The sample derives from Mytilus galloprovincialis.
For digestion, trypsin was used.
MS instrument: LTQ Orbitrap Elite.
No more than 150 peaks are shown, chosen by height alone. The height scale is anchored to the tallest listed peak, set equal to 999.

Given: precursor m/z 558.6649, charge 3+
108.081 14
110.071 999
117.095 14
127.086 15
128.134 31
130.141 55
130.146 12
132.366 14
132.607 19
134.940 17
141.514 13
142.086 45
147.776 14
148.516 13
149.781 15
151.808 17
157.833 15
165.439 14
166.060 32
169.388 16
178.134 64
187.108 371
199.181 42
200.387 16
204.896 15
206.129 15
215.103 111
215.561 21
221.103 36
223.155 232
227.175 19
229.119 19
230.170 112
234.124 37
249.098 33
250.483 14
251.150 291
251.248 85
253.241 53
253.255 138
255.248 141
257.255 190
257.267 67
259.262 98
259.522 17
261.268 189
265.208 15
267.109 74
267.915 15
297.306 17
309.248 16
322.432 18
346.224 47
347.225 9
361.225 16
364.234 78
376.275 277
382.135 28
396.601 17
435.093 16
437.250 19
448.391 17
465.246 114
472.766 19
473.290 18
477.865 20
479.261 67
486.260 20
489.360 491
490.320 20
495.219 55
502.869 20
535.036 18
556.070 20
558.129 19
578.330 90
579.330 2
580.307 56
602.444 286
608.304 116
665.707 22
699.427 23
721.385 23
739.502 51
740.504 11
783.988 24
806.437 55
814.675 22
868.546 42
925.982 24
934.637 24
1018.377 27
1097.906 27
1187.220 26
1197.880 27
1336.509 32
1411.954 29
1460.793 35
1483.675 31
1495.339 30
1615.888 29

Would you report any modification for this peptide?
Yes. Present: a TMT 6/10/11-plex tag on K12.

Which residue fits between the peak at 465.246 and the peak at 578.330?
The gap equals 113.084 and corresponds to leucine or isoleucine (L/I), which has a residue mass of 113.084.

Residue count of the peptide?
Residue count: 12.

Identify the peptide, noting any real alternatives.
DVLHLLDEHLLK(tmt) - secure

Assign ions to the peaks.
H immonium 110.071, reporter 128.134, reporter 130.141, reporter 130.146, a2 187.108, int. LL-28 199.181, b2 215.103, int. LH-28 223.155, int. LL 227.175, int. LD 229.119, whole tag 230.170, int. EH-18 249.098, int. LH 251.150, int. EH 267.109, int. LHL 364.234, y1 376.275, int. DEH 382.135, a4 437.250, b4 465.246, int. HLLD 479.261, y2 489.360, int. LDEH 495.219, b5 578.330, b5 isotope 579.330, y3 602.444, y4 739.502, y4 isotope 740.504, b7 806.437, y5 868.546

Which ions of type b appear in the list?
b2, b4, b5 and b7.

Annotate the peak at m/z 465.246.
m/z 465.246 = b4; the first 4 residues (DVLH), charge 1+.

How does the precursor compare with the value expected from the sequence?
Using the theoretical m/z of 558.6644, one obtains an error of +0.8 ppm.